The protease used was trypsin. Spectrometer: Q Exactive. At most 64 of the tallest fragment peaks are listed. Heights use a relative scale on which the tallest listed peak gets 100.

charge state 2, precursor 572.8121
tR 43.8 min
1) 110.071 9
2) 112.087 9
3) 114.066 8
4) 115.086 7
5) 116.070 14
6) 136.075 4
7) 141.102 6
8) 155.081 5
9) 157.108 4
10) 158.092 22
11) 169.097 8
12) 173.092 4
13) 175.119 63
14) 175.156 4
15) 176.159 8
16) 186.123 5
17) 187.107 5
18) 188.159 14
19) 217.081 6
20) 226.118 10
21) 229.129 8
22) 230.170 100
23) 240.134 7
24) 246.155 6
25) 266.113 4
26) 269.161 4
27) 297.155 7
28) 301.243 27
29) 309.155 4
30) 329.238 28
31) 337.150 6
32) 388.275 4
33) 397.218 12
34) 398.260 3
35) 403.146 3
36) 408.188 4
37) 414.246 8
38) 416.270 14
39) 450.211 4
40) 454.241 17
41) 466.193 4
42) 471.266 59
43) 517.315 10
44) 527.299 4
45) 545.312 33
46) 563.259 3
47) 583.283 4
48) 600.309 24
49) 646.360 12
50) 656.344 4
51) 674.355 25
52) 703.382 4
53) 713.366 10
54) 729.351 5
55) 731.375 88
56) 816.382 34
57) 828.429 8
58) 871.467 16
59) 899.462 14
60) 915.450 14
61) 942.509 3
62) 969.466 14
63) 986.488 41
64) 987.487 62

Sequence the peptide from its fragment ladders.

The precursor appears at m/z 572.8121 with charge 2+; its neutral mass is 1143.610 Da.

y series, read from the C-terminus, starting from water plus a proton (19.018):
y1 175.119: +156.101 = R
y2 246.155: +71.036 = A
y4 414.246: +168.091 = a mass that would fit A + P
y5 471.266: +57.020 = G
y6 600.309: +129.043 = E
y7 729.351: +129.042 = E
y8 816.382: +87.031 = S
Delta (MH+ - last y): 328.23 = V with the terminal +229.16

b ions in order from the N-terminus, measured from a proton (1.007):
b1 329.238: +328.231 = V with the terminal +229.16
b2 416.270: +87.032 = S
b3 545.312: +129.042 = E
b4 674.355: +129.043 = E
b5 731.375: +57.020 = G
b6 828.429: +97.054 = P
b7 899.462: +71.033 = A
Final b -> MH+ less water: 227.14 = a mass that would fit A + R, or L/I + N, or Q + V

Match: [+229.1629]-VSEEGPAAR, calculated mass 1143.609 Da.

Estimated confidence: 0.99
Fragment assignments: 230.17 (tag ion), 731.38 (b5), 175.12 (y1), 471.27 (y5), 816.38 (y8), 545.31 (b3), 329.24 (b1), 301.24 (a1), 674.36 (b4), 600.31 (y6), 158.09 (y1-NH3), 454.24 (y5-NH3), 871.47 (a7), 416.27 (b2), 899.46 (b7), 397.22 (y4-NH3), 646.36 (a4), 517.32 (a3), 226.12 (internal GPA), 713.37 (b5-H2O), 112.09 (imm R-NH3), 828.43 (b6), 229.13 (y2-NH3), 169.10 (internal PA), 414.25 (y4), 240.13 (internal PAA), 297.16 (internal GPAA), 217.08 (internal SE), 141.10 (internal PA-CO), 246.16 (y2), 729.35 (y7), 155.08 (internal GP), 157.11 (y1-H2O), 583.28 (y6-NH3), 388.28 (a2), 703.38 (a5), 656.34 (b4-H2O), 527.30 (b3-H2O), 398.26 (b2-H2O), 403.15 (internal SEEG)